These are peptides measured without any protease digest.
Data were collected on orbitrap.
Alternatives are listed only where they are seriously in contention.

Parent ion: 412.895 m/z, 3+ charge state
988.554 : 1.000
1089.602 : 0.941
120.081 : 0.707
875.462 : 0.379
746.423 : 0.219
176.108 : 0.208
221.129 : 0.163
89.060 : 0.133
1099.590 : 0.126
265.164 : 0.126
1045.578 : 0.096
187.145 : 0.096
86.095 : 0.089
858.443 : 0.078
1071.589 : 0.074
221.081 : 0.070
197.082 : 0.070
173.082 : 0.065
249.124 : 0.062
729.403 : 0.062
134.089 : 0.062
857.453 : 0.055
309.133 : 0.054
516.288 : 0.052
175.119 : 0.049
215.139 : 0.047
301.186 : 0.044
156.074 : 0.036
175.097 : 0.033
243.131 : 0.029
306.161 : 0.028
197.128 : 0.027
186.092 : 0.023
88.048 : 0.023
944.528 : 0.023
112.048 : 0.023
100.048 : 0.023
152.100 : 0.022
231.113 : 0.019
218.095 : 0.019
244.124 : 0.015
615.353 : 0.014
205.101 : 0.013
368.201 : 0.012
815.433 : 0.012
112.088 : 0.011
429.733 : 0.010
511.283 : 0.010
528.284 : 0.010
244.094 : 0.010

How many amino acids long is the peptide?
10 amino acid residues.

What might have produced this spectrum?
FTIENVTRTR (confidence 99%)

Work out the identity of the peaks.
Imm-L/I = 86.095, Imm-R-NH3 = 112.088, Imm-F = 120.081, y1 = 175.119, TI-CO internal = 187.145, TI-H2O internal = 197.128, TI internal = 215.139, a2 = 221.129, b2-H2O = 231.113, EN internal = 244.094, b2 = 249.124, y4-NH3 = 516.288, y5-NH3 = 615.353, y6-NH3 = 729.403, y6 = 746.423, y7-H2O = 857.453, y7-NH3 = 858.443, y7 = 875.462, y8 = 988.554, y9-H2O = 1071.589, y9 = 1089.602

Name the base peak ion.
m/z 988.554 is assigned as y8, that is, the last 8 residues (IENVTRTR), charge 1+.

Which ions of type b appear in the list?
b2.

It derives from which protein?
RNA-binding protein PNO1 (PNO1, Q9NRX1), residues 192 to 201.